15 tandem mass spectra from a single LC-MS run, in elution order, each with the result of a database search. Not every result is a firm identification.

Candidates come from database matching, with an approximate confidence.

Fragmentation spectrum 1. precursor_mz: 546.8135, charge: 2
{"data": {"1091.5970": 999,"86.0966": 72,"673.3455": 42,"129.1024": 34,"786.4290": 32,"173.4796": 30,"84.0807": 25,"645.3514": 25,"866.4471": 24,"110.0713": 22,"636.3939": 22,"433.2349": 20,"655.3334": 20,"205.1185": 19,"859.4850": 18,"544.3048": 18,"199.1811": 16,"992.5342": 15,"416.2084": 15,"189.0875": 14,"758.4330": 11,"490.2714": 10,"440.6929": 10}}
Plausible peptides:
  ILDDKRPHV - 0.85
Elemental formula: C48H81N15O14
Interpreted peaks: y5 at 636.3939, y7 +DD at 866.4471, y8(2+) +L at 490.2714, a2 at 199.1811, imm K-NH3 at 84.0807, imm L/I at 86.0966, imm H at 110.0713

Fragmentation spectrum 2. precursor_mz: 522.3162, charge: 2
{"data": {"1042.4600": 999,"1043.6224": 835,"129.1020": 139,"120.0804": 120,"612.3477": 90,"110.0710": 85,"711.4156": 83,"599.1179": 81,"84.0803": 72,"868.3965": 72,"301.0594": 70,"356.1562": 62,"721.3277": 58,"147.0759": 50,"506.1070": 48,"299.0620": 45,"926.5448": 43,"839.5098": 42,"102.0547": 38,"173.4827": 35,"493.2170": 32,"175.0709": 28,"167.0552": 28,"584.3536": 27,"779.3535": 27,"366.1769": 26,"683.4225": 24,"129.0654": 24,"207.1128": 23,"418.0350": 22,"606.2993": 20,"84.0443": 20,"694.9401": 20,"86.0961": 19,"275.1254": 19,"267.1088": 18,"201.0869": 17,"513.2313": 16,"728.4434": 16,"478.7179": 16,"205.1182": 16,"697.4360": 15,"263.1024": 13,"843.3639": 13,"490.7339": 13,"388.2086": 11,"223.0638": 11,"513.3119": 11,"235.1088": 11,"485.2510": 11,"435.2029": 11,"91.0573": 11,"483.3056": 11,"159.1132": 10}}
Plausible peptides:
  RVQVEVKSV - 0.85
Elemental formula: C45H82N14O14
Interpreted peaks: y2 +SV at 205.1182, b4 at 483.3056, b5 +E at 612.3477, b6 +V at 711.4156, b7 +K at 839.5098, b8 +S at 926.5448, a5 at 584.3536, a6 at 683.4225, precursor-H2O(2+) at 513.3119, precursor at 1043.6224, imm E-H2O at 84.0443, imm K-NH3 at 84.0803, imm E at 102.0547

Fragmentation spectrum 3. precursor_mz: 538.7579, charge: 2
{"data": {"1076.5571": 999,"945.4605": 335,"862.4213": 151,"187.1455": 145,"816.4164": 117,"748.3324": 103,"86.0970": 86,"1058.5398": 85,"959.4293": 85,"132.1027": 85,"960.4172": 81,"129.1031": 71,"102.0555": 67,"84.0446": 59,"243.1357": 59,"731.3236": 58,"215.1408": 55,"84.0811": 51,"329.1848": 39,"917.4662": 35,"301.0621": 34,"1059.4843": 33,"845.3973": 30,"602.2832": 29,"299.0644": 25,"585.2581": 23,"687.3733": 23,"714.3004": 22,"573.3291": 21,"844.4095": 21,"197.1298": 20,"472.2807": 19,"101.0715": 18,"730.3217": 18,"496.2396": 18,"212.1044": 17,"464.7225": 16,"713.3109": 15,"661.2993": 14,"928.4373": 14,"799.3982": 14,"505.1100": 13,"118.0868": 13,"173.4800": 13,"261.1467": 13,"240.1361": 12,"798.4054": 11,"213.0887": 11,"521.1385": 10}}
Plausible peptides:
  TQVSGEELDV - 0.95
Elemental formula: C44H73N11O20
Interpreted peaks: y1 +V at 118.0868, y6 at 661.2993, y7 +S at 748.3324, b3 +TQV at 329.1848, b6 +SGE at 602.2832, b7 +E at 731.3236, b8 +L at 844.4095, b9 +D at 959.4293, y7-H2O at 730.3217, b2-H2O at 212.1044, b2-NH3 at 213.0887, b6-NH3 at 585.2581, b7-H2O at 713.3109, b7-NH3 at 714.3004, a8 at 816.4164, imm E-H2O at 84.0446, imm L/I at 86.0970, imm Q at 101.0715, imm E at 102.0555

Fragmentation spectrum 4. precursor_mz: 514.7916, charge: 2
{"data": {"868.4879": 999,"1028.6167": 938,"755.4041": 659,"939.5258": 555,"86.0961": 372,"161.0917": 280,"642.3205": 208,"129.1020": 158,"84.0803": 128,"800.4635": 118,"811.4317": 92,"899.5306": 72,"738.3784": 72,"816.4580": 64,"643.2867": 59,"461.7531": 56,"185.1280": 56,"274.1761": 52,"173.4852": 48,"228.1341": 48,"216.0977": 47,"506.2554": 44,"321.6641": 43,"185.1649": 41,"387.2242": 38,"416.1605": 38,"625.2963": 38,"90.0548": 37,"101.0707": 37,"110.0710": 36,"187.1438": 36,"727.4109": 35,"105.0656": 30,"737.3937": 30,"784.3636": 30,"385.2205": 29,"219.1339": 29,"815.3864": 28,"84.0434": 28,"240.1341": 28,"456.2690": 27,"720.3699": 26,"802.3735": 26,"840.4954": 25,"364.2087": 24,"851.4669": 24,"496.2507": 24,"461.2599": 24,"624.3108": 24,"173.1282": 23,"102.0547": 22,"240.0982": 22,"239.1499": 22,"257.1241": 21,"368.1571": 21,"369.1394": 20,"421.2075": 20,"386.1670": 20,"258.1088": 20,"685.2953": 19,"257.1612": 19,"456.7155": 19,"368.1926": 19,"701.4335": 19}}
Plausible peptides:
  KQQQEILAA - 0.95
Elemental formula: C44H77N13O15
Interpreted peaks: y1 +A at 90.0548, y2 +A at 161.0917, y3 +L at 274.1761, b2 +KQ at 257.1612, b3 +Q at 385.2205, b5 +QE at 642.3205, b5(2+) at 321.6641, b6 +I at 755.4041, b7 +L at 868.4879, b8 +A at 939.5258, b2-H2O at 239.1499, b2-NH3 at 240.1341, b3-NH3 at 368.1926, b4-NH3 at 496.2507, b5-H2O at 624.3108, b5-NH3 at 625.2963, b6-H2O at 737.3937, b6-NH3 at 738.3784, b7-NH3 at 851.4669, b8-H2O(2+) at 461.2599, b8-NH3(2+) at 461.7531, a6 at 727.4109, a7 at 840.4954, LA internal at 185.1280, QE-H2O internal at 240.0982, QQ internal at 257.1241, QE internal at 258.1088, QQE-H2O internal at 368.1571, QQE internal at 386.1670, imm E-H2O at 84.0434, imm K-NH3 at 84.0803, imm L/I at 86.0961, imm Q at 101.0707, imm E at 102.0547

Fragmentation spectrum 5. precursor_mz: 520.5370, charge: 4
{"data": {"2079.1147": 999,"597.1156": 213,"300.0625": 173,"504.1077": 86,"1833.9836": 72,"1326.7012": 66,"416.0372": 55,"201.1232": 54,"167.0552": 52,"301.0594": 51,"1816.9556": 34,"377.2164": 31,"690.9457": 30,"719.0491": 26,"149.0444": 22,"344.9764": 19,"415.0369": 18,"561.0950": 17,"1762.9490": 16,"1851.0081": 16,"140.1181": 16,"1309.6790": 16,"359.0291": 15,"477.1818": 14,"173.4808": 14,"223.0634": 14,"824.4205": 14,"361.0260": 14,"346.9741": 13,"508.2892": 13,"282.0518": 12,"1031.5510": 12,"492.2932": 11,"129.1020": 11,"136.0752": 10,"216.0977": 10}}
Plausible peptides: unknown

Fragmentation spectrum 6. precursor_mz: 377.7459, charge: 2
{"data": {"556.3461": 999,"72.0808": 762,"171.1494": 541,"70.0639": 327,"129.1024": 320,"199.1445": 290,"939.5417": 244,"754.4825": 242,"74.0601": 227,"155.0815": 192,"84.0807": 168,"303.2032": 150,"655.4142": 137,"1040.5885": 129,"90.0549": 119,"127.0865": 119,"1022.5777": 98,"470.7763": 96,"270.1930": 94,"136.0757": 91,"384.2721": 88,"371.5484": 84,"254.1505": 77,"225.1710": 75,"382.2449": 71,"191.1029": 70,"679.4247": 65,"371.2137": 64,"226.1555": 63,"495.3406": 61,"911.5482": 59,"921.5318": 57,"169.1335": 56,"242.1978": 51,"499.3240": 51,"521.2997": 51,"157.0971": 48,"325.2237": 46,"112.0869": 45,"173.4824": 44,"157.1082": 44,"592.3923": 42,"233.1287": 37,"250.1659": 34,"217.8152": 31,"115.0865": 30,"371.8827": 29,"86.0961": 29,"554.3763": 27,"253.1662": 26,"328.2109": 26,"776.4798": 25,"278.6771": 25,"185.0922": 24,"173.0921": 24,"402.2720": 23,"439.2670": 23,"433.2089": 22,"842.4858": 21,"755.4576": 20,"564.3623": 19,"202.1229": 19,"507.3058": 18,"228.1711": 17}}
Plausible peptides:
  VVGPVKGV - 0.95
Elemental formula: C35H63N9O9
Interpreted peaks: y3 +KGV at 303.2032, y4 +V at 402.2720, y5 +P at 499.3240, y5(2+) at 250.1659, y6 +G at 556.3461, y6(2+) at 278.6771, y7 +V at 655.4142, y7(2+) at 328.2109, b2 +VV at 199.1445, y2-H2O at 157.0971, a2 at 171.1494, a3 at 228.1711, precursor at 754.4825, GP-CO internal at 127.0865, GP internal at 155.0815, VGP internal at 254.1505, PVK internal at 325.2237, GPVK internal at 382.2449, imm P at 70.0639, imm V at 72.0808, imm K-NH3 at 84.0807

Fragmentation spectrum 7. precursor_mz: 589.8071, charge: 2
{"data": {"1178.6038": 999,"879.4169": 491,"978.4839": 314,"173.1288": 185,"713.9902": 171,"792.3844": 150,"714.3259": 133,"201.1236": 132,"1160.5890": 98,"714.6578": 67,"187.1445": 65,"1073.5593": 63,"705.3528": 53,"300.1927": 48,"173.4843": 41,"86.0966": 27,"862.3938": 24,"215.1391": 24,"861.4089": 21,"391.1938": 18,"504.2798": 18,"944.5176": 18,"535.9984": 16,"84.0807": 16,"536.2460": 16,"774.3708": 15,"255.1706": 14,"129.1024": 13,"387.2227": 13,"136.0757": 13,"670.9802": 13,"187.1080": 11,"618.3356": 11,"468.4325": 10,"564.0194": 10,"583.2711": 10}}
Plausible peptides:
  SLVSSNSLRES - 0.99
Elemental formula: C47H83N15O20
Interpreted peaks: y3 +RES at 391.1938, y4 +L at 504.2798, y6 +NS at 705.3528, y7 +S at 792.3844, y8 +S at 879.4169, y9 +V at 978.4839, b2 +SL at 201.1236, b3 +V at 300.1927, b4 +S at 387.2227, b9 at 944.5176, b10 +E at 1073.5593, y7-H2O at 774.3708, y8-H2O at 861.4089, y8-NH3 at 862.3938, a2 at 173.1288, precursor at 1178.6038, VS internal at 187.1080, imm L/I at 86.0966

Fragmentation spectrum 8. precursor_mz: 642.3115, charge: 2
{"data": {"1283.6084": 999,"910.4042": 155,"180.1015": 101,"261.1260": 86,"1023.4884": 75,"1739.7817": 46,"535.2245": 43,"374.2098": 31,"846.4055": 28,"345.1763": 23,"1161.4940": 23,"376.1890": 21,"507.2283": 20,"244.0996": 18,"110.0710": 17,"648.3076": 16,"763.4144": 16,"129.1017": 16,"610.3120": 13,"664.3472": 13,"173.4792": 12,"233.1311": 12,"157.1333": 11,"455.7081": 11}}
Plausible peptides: not identified

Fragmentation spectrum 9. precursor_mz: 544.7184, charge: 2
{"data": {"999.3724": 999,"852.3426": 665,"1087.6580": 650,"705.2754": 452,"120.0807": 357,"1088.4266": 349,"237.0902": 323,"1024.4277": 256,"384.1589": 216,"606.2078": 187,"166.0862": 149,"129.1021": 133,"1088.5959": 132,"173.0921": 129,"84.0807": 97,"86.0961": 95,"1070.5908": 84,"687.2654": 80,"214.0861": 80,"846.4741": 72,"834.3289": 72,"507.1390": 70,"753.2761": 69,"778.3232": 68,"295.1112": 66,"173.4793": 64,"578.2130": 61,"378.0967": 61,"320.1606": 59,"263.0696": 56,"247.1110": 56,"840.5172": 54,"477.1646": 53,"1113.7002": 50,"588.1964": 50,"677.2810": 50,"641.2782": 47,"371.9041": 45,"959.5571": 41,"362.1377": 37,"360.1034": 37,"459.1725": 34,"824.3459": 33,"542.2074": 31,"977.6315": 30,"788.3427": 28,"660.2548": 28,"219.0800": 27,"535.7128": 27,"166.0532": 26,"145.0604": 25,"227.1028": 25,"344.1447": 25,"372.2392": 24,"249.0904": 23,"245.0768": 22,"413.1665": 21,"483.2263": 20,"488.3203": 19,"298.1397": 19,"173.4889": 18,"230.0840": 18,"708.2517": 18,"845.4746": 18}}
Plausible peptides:
  ETMEDVYMA - 0.65
Interpreted peaks: y3 +YMA at 384.1589, y4 +V at 483.2263, b3 +ETM at 362.1377, b5 +ED at 606.2078, b6 +V at 705.2754, b8 +YM at 999.3724, b5-H2O at 588.1964, b6-H2O at 687.2654, a5 at 578.2130, a6 at 677.2810, precursor-H2O(2+) at 535.7128, precursor at 1088.4266, EDV internal at 344.1447, TMED internal at 477.1646

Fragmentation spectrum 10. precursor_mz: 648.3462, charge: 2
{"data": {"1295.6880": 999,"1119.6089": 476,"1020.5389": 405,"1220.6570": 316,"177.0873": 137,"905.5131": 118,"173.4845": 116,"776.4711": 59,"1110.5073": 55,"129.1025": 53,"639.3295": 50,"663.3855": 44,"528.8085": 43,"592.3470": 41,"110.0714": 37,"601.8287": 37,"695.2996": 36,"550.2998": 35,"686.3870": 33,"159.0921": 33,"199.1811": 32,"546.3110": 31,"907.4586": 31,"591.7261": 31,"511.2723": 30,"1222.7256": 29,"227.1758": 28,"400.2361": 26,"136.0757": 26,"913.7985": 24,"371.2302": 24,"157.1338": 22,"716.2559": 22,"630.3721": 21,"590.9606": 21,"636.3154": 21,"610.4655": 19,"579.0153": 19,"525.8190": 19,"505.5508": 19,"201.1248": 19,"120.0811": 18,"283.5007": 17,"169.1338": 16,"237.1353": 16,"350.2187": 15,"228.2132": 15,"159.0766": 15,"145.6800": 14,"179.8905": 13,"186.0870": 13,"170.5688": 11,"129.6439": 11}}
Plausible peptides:
  LLVHEALEDVTG - 0.99
Elemental formula: C57H94N14O20
Interpreted peaks: y2 +TG at 177.0873, b2 +LL at 227.1758, b5 +VHE at 592.3470, b6 +A at 663.3855, b7 +L at 776.4711, b8 +E at 905.5131, b9 +D at 1020.5389, b10 +V at 1119.6089, b11 +T at 1220.6570, y2-H2O at 159.0766, b11-H2O(2+) at 601.8287, a2 at 199.1811, precursor at 1295.6880, VT internal at 201.1248, VH internal at 237.1353, LVH internal at 350.2187, imm H at 110.0714

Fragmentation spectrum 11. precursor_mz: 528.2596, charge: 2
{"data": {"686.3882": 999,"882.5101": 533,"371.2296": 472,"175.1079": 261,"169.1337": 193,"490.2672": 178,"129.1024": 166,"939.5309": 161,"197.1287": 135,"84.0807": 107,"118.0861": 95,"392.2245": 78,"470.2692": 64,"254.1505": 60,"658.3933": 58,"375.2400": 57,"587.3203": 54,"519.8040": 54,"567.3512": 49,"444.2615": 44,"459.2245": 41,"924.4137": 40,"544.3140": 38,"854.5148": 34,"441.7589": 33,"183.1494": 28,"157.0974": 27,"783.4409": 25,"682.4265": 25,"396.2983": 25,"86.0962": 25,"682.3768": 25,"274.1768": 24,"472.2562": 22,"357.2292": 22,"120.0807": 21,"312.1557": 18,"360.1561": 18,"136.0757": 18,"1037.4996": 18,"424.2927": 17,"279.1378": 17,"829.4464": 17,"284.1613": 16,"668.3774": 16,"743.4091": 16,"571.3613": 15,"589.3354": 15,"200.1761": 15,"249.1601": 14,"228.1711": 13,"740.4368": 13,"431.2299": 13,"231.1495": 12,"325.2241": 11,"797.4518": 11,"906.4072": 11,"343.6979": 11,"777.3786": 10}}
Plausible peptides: unidentified
Seems to contain ions of: KVFDPVPVGV, charge 2, m/z 528.81; its peaks: y1 at 118.0861, y2 at 175.1079, b2 at 228.1711, y3 at 274.1768, y4 at 371.2296, b3 at 375.2400, b4 at 490.2672, y6 at 567.3512, b5 at 587.3203, y7 at 682.3768, b6 at 686.3882, b7 at 783.4409, y8 at 829.4464, b8 at 882.5101, b9 at 939.5309

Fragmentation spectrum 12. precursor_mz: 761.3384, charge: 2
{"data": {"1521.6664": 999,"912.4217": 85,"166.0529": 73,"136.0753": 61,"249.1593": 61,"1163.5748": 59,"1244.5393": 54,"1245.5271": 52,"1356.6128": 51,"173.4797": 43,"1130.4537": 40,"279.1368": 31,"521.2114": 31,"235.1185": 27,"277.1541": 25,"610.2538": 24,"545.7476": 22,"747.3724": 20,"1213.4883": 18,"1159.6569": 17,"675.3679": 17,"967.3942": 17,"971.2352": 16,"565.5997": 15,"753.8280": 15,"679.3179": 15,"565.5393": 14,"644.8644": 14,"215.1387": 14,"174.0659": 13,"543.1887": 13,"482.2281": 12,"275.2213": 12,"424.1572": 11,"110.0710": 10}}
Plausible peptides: no peptide assigned

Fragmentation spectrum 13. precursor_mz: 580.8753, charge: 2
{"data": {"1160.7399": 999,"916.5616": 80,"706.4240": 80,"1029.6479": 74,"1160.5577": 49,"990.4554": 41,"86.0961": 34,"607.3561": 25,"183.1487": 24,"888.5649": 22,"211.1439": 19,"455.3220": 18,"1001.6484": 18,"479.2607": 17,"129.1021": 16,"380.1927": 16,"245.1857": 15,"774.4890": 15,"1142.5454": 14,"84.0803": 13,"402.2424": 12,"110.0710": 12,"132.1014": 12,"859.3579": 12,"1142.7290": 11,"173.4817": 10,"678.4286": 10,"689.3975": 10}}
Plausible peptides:
  KVLEHVPLLL - 0.98
Elemental formula: C56H97N13O13
Interpreted peaks: y1 +L at 132.1014, y2 +L at 245.1857, y4 +PL at 455.3220, b5 at 607.3561, b6 +V at 706.4240, b7(2+) +P at 402.2424, b8 +L at 916.5616, b9 +L at 1029.6479, b2-NH3 at 211.1439, b6-NH3 at 689.3975, a6 at 678.4286, a8 at 888.5649, a9 at 1001.6484, precursor at 1160.7399, LEH internal at 380.1927, VLEH internal at 479.2607, imm K-NH3 at 84.0803, imm L/I at 86.0961, imm H at 110.0710

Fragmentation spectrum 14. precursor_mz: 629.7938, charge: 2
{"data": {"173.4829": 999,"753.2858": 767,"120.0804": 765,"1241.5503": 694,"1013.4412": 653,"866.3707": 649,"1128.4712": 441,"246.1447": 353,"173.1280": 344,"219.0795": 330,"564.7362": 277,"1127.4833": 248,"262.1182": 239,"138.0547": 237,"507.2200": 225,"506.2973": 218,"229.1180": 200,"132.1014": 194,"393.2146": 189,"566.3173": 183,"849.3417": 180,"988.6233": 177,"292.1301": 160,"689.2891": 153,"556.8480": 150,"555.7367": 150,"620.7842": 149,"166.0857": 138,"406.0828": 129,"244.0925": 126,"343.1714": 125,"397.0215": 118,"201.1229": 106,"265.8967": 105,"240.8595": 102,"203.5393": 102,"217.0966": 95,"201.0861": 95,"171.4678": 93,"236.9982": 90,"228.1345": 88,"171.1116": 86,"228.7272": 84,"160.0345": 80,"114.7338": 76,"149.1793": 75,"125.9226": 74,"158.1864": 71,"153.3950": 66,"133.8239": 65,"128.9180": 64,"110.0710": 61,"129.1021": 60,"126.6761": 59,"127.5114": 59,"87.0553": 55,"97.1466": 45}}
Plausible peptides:
  AM[+15.9949]YQNELFNL - 0.95
Elemental formula: C56H83N13O18S
Interpreted peaks: y1 +L at 132.1014, y2 +N at 246.1447, y3 +F at 393.2146, y4 +L at 506.2973, b2 +AM[+15.9949] at 219.0795, b6 at 753.2858, b7 +L at 866.3707, b8 +F at 1013.4412, b9 +N at 1127.4833, y2-H2O at 228.1345, y2-NH3 at 229.1180, b6-CH4SO at 689.2891, b7-NH3 at 849.3417, precursor-H2O(2+) at 620.7842, NE internal at 244.0925, FN internal at 262.1182, YQ internal at 292.1301, imm N at 87.0553, imm F at 120.0804

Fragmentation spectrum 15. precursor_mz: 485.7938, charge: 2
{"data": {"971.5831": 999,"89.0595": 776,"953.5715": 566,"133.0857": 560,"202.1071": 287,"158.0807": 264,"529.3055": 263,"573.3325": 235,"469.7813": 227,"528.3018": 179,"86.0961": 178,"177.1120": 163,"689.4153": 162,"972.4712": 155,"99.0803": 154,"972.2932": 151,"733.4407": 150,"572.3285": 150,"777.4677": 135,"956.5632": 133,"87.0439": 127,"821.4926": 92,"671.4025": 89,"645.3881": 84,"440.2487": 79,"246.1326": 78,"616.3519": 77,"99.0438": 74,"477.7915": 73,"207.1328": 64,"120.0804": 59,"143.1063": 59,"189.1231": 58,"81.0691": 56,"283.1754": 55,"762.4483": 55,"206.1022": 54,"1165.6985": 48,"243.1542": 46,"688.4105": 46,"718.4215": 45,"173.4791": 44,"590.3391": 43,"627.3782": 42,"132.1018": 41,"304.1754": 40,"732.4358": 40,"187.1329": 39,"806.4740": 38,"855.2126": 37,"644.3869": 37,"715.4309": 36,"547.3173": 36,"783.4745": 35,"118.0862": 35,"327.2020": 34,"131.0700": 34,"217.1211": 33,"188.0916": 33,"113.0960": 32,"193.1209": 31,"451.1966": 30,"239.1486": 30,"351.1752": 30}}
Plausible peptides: unidentified

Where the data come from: Material from Homo sapiens was analysed. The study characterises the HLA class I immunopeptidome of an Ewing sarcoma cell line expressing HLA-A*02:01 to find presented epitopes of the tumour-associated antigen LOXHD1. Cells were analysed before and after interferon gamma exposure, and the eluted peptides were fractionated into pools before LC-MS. The sample: run type: fraction series; strain: SK-N-MC expressing HLA-A*02:01; material: cells; health: Ewing sarcoma; treatment: untreated; extract: HLA class I peptides (bb7.2 immunoprecipitation); fraction: 3. Digestion: none; peptides measured without protease treatment. Mass spectrometer: Orbitrap Fusion.